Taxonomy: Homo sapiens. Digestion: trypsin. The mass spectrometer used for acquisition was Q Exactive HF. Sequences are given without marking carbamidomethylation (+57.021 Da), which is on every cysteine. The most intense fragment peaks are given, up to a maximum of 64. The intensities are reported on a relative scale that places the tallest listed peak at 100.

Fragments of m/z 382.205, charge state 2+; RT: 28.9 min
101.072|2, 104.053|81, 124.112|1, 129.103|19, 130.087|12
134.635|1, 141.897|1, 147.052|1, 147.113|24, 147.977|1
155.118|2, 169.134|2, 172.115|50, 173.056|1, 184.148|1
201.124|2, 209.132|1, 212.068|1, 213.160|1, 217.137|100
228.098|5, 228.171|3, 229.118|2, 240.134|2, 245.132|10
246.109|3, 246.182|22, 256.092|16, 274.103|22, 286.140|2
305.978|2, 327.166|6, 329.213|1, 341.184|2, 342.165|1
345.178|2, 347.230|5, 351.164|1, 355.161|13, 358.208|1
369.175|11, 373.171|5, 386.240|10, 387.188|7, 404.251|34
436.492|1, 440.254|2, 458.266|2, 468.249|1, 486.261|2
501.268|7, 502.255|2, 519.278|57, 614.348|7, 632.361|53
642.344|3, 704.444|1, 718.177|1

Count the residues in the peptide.
It contains 7 residues.

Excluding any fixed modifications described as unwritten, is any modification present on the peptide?
No reportable modification.

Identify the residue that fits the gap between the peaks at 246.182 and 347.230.
A difference of 101.048 is observed; it matches threonine (T), residue mass 101.048.

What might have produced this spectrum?
MLDGTVK (prob. 99%)

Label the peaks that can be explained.
104.053,Imm-M
129.103,y1-H2O
130.087,y1-NH3
147.113,y1
173.056,internal DG
201.124,internal TV
217.137,a2
228.171,y2-H2O
229.118,internal LD
245.132,b2
246.182,y2
256.092,internal DGT-H2O
274.103,internal DGT
286.140,internal LDG
347.230,y3
373.171,internal DGTV
386.240,y4-H2O
387.188,internal LDGT
404.251,y4
501.268,y5-H2O
502.255,y5-NH3
519.278,y5
614.348,y6-H2O
632.361,y6

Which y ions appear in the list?
y1, y2, y3, y4, y5 and y6.

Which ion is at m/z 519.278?
The peak at m/z 519.278 is y5: the last 5 residues (DGTVK), charge 1+.

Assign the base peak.
That's a2 at m/z 217.137, in other words the first 2 residues (ML), charge 1+, minus CO.